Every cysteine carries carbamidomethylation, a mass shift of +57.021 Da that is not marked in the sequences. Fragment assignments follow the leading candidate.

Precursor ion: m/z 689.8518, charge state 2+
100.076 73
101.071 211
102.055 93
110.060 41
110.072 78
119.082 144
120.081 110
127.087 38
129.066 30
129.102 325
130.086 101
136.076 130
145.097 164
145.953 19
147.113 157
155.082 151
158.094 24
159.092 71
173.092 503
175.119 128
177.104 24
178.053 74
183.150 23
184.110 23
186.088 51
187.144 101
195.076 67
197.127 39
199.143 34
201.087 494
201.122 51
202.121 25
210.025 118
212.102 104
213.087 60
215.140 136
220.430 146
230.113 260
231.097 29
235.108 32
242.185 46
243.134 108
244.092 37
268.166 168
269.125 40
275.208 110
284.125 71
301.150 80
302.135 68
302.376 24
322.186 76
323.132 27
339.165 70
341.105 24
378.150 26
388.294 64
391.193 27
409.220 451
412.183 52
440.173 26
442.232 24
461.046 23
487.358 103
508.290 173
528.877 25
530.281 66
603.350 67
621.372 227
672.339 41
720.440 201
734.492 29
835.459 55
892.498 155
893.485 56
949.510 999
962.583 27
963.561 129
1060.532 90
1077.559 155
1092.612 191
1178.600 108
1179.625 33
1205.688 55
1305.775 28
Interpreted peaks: 101.071 -> imm(Q), 102.055 -> imm(E), 120.081 -> imm(F), 158.094 -> y1-NH3, 173.092 -> a2, 175.119 -> y1, 186.088 -> int. QG, 201.087 -> b2, 202.121 -> int. TQ-CO, 212.102 -> int. TQ-H2O, 213.087 -> int. ET-H2O, 230.113 -> int. TQ, 231.097 -> int. ET, 235.108 -> int. SF, 284.125 -> b3-H2O, 302.135 -> b3, 322.186 -> y2, 409.220 -> y3, 412.183 -> b4-H2O, 508.290 -> y4, 530.281 -> y10-H2O(2+), 621.372 -> y5, 720.440 -> y6, 835.459 -> y7, 892.498 -> y8, 949.510 -> y9, 1060.532 -> y10-NH3, 1077.559 -> y10, 1178.600 -> y11
Top hit: AETQGGDVLVSFR (firm)
Modified residues: none
Calculated mass: 1377.6888 Da
Intensity explained: 55%
Backbone bonds with an ion: 11 of 12
Observed mass: 1377.689 Da

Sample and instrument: The sample was digested using trypsin. Acquired on Orbitrap Fusion. Charge deconvolution was applied to those fragments whose charge was readable.